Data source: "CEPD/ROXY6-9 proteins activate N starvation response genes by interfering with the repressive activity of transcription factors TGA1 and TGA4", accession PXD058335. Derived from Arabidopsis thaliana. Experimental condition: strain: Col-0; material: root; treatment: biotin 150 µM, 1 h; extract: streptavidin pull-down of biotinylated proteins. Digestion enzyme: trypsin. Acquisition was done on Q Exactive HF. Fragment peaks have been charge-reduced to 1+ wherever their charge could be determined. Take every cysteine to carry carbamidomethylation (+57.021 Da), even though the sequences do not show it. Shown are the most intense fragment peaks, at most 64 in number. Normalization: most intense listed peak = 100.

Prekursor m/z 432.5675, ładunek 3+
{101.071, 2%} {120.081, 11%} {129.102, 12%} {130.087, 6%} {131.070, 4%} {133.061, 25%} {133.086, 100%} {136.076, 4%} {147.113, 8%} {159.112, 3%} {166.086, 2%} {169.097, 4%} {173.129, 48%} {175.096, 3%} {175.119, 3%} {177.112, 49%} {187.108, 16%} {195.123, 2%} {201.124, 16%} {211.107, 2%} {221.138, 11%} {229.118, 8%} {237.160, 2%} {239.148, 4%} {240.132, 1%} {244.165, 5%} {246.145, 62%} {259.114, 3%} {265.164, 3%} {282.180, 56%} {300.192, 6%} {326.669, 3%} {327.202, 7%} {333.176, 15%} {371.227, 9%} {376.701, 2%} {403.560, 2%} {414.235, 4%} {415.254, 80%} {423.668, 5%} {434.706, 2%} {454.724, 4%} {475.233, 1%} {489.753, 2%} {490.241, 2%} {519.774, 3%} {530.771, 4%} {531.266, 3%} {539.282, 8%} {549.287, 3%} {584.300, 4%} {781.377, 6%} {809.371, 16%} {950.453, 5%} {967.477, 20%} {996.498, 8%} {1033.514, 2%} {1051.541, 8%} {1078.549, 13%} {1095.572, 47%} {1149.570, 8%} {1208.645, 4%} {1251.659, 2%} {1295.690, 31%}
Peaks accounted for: none
Putative IDs: unknown